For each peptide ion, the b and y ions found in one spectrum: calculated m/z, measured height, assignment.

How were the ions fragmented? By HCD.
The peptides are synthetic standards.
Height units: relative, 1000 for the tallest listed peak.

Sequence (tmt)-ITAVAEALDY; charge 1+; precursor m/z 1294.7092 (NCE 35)
{297.108, 20} "y2"
{343.254, 510} "b1"
{444.302, 610} "b2"
{515.339, 1000} "b3"
{614.407, 580} "b4"
{685.445, 340} "b5"
{814.487, 320} "b6"
{885.524, 110} "b7"
{998.608, 10} "b8"
{1113.635, 30} "b9"

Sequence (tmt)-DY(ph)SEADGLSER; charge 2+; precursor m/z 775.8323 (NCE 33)
{175.119, 370} "y1"
{304.162, 50} "y2"
{345.197, 160} "b1"
{391.194, 90} "y3"
{504.278, 20} "y4"
{561.299, 1000} "y5"
{588.227, 40} "b2"
{675.259, 30} "b3"
{676.326, 50} "y6"
{747.363, 100} "y7"
{804.301, 110} "b4"
{875.339, 50} "b5"
{876.406, 20} "y8"
{963.438, 20} "y9"
{990.365, 380} "b6"
{1047.387, 60} "b7"
{1160.471, 60} "b8"
{1206.467, 40} "y10"
{1376.546, 50} "b10"

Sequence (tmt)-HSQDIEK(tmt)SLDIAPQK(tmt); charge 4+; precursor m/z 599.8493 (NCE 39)
{291.664, 90} "b3²⁺"
{301.197, 640} "y3²⁺"
{336.716, 30} "y4²⁺"
{349.177, 650} "b4²⁺"
{367.229, 170} "b1"
{376.276, 730} "y1"
{405.719, 90} "b5²⁺"
{432.915, 200} "b7³⁺"
{454.261, 90} "b2"
{461.926, 130} "b8³⁺"
{470.240, 70} "b6²⁺"
{504.334, 420} "y2"
{537.963, 130} "b10³⁺"
{567.350, 20} "y11³⁺"
{582.320, 60} "b3"
{599.337, 140} "b12³⁺"
{601.387, 1000} "y3"
{648.869, 140} "b7²⁺"
{672.424, 80} "y4"
{692.385, 90} "b8²⁺"
{697.347, 300} "b4"
{748.927, 30} "b9²⁺"
{806.441, 920} "b10²⁺"
{810.431, 50} "b5"
{862.983, 70} "b11²⁺"
{898.501, 40} "b12²⁺"
{939.473, 30} "b6"

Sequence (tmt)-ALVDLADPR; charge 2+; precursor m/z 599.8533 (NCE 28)
{175.119, 20} "y1"
{272.172, 1000} "y2"
{301.207, 10} "b1"
{414.291, 20} "b2"
{513.360, 20} "b3"
{571.320, 20} "y5"
{628.387, 70} "b4"
{741.471, 20} "b5"
{812.508, 20} "b6"
{927.535, 690} "b7"

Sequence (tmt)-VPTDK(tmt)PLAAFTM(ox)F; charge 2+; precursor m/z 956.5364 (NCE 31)
{313.122, 100} "y2"
{329.239, 1000} "b1"
{414.169, 90} "y3"
{527.339, 20} "b3"
{548.842, 10} "b6²⁺"
{561.238, 30} "y4"
{605.384, 110} "b7²⁺"
{640.903, 240} "b8²⁺"
{642.366, 390} "b4"
{676.421, 340} "b9²⁺"
{749.955, 360} "b10²⁺"
{792.421, 70} "y12²⁺"
{800.479, 400} "b11²⁺"
{873.997, 140} "b12²⁺"
{913.449, 40} "y8"
{999.624, 70} "b5"
{1209.761, 20} "b7"
{1270.707, 90} "y9"
{1280.798, 40} "b8"
{1351.835, 40} "b9"
{1498.903, 20} "b10"
{1583.834, 110} "y12"
{1599.951, 10} "b11"